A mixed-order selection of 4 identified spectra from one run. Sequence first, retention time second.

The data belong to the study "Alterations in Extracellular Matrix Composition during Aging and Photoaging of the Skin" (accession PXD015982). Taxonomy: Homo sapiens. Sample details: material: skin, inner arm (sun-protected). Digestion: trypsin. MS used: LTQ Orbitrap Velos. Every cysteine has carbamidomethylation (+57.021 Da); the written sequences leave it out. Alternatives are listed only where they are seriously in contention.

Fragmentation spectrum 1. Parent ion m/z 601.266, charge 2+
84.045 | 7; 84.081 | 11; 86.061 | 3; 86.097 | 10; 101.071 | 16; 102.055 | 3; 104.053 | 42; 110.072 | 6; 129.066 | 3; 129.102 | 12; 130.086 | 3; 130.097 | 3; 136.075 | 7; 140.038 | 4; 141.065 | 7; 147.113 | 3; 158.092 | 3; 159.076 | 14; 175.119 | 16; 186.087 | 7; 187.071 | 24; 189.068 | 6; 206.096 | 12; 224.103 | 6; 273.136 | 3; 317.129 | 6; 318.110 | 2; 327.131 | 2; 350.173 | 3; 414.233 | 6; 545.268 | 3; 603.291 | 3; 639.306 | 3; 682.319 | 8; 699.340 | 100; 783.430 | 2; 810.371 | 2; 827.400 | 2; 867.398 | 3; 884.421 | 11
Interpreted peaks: 84.05 = Imm-E-H2O | 101.07 = Imm-Q | 102.06 = Imm-E | 104.05 = Imm-M | 158.09 = y1-NH3 | 159.08 = a2 | 175.12 = y1 | 186.09 = int. GQ | 187.07 = b2 | 189.07 = int. MG | 317.13 = int. MGQ | 318.11 = b3 | 350.17 = y7^2 | 545.27 = y5 | 682.32 = y7-NH3 | 699.34 = y7 | 810.37 = y8-NH3 | 827.40 = y8 | 867.40 = y9-NH3 | 884.42 = y9
ID: GEMGQPGPSGER, confident
RT: 18.1 min

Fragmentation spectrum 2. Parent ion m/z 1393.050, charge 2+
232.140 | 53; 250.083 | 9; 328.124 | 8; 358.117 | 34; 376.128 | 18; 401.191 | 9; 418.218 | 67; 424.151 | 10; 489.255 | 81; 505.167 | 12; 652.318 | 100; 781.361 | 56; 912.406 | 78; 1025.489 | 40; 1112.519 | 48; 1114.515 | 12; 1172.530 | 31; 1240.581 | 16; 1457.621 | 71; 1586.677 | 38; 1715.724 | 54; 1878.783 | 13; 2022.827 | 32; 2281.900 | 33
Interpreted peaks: 232.14 = y2 | 358.12 = b3-H2O | 376.13 = b3 | 401.19 = y3-NH3 | 418.22 = y3 | 424.15 = int. MEY | 489.26 = y4 | 505.17 = b4 | 652.32 = y5 | 781.36 = y6 | 912.41 = y7 | 1025.49 = y8 | 1112.52 = y9 | 1240.58 = y10 | 1457.62 = y12 | 1586.68 = y13 | 1715.72 = y14 | 1878.78 = y15 | 2022.83 = y17
ID: CSQEGGGSGSYEEGCQSLMEYAWGR, confident
RT: 56.6 min

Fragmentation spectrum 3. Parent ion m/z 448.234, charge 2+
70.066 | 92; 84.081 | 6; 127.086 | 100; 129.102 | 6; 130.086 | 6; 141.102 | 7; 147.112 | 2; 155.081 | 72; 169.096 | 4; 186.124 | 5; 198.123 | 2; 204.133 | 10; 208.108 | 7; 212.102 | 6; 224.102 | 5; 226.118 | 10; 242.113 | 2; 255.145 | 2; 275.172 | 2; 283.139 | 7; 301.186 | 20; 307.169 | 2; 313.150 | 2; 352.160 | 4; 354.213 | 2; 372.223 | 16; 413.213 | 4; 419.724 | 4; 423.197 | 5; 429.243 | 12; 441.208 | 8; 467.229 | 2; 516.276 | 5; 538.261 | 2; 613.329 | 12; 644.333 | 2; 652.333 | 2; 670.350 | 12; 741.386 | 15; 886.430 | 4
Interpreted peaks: 70.07 = Imm-P | 84.08 = Imm-K-NH3 | 127.09 = a2 | 129.10 = y1-H2O | 130.09 = y1-NH3 | 141.10 = int. PA-CO | 147.11 = y1 | 155.08 = b2 | 169.10 = int. PA | 186.12 = y2-H2O | 198.12 = a3 | 204.13 = y2 | 208.11 = b3-H2O | 224.10 = int. GPS-H2O | 226.12 = b3 | 242.11 = int. GPS | 255.15 = a4 | 275.17 = y3 | 283.14 = b4 | 307.17 = y7^2 | 313.15 = int. AGPS | 354.21 = y4-H2O | 372.22 = y4 | 419.72 = y10^2 | 429.24 = y5 | 467.23 = b6 | 516.28 = y6 | 613.33 = y7 | 652.33 = y8-H2O | 670.35 = y8 | 741.39 = y9
ID: GPAGPSGPAGK, confident
RT: 11.5 min

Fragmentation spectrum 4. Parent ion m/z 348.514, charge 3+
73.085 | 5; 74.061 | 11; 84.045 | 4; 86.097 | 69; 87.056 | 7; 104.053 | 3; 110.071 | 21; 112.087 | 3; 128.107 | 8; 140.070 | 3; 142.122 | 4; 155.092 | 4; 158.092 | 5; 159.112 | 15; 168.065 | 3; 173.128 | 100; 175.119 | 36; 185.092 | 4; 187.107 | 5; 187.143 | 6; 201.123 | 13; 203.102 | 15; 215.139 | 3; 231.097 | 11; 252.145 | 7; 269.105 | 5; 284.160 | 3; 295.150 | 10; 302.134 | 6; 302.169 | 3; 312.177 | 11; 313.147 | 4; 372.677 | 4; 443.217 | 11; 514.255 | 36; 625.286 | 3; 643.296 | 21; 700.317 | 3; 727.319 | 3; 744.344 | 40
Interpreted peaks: 74.06 = Imm-T | 84.05 = Imm-E-H2O | 86.10 = Imm-L/I | 104.05 = Imm-M | 110.07 = Imm-H | 112.09 = Imm-R-NH3 | 158.09 = y1-NH3 | 159.11 = a2 | 173.13 = int. SI-CO | 175.12 = y1 | 187.11 = b2 | 187.14 = int. IT-CO | 201.12 = int. SI | 203.10 = int. TE-CO | 215.14 = int. IT | 231.10 = int. TE | 269.11 = int. MH | 284.16 = int. SIT-H2O | 295.15 = y2-NH3 | 302.13 = int. TEA | 302.17 = int. SIT | 312.18 = y2 | 313.15 = y5-H2O^2 | 372.68 = y6^2 | 443.22 = y3 | 514.26 = y4 | 625.29 = y5-H2O | 643.30 = y5 | 727.32 = y6-NH3 | 744.34 = y6
ID: VSITEAMHR, confident
RT: 29.7 min